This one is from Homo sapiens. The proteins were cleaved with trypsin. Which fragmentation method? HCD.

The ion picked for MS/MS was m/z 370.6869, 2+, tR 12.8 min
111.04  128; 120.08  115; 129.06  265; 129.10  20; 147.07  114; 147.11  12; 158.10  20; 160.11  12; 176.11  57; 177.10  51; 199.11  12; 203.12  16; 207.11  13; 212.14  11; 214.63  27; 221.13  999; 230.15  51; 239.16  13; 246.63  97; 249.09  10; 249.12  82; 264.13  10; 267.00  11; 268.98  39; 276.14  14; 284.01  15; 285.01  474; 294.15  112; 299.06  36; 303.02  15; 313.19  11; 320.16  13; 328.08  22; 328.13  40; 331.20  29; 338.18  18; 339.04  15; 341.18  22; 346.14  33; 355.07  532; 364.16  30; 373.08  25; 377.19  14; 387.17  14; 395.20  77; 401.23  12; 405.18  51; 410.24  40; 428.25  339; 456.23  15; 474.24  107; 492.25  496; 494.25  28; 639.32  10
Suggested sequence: TFPTM[+15.9949]K (0.99)
Molecular formula: C33H53N7O10S; Intensity explained: 56%; Cleavages seen: 5 of 5; From protein: Decapping and exoribonuclease protein (DXO, O77932); Precursor neutral mass: 739.359 Da; Order not shown by the fragments: none
Annotation: 221.13 a2, 492.25 y4, 428.25 y4-CH4SO, 120.08 immonium F, 294.15 y2, 474.24 y4-H2O, 246.63 y4^2, 249.12 b2, 395.20 y3, 230.15 y2-CH4SO, 328.13 internal PTM[+15.9949]-H2O, 346.14 internal PTM[+15.9949], 331.20 y3-CH4SO, 214.63 y4-CH4SO^2, 129.10 y1-H2O, 377.19 y3-H2O, 276.14 y2-H2O, 320.16 y5^2, 147.11 y1, 199.11 internal PT, 249.09 internal TM[+15.9949], 639.32 y5